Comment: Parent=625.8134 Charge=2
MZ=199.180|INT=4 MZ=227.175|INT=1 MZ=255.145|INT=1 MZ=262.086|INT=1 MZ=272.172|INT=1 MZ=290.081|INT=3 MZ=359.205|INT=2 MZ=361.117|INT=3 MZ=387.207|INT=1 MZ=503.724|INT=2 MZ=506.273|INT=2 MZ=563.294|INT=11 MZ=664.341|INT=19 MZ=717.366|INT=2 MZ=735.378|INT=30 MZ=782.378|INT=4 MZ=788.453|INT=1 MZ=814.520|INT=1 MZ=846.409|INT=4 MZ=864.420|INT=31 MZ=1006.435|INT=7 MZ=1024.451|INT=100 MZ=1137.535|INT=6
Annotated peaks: 1024.451 is y9 | 864.420 is y8 | 735.378 is y7 | 664.341 is y6 | 563.294 is y5 | 1006.435 is y9-H2O | 1137.535 is y10 | 846.409 is y8-H2O | 199.180 is a2 | 290.081 is int. C[Carbamidomethyl]Q[Deamidated] | 361.117 is int. C[Carbamidomethyl]Q[Deamidated]A | 503.724 is y9-H2O++ | 717.366 is y7-H2O | 506.273 is y4 | 359.205 is y3 | 262.086 is int. C[Carbamidomethyl]Q[Deamidated]-CO | 227.175 is b2 | 255.145 is y2-NH3 | 272.172 is y2 | 387.207 is b3
Rank 1: LIC[Carbamidomethyl]Q[Deamidated]ATGFSPR
Confidence in the match: 0.99
Theoretical neutral mass: 1249.6125 Da | Error: -0.2 ppm | Explained intensity: 97% | Cleavages seen: 9 of 10 | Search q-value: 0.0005 | Measured neutral mass: 1249.612 Da | Order not shown by the fragments: P10-R11

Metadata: The sample was obtained from Homo sapiens. The sample: material: synovial tissue biopsy; clinical group: rheumatoid arthritis, myeloid pathotype; treatment: none (treatment-naive); extract: total proteome. Enzymatic digestion was performed using trypsin. Source instrument: Q Exactive.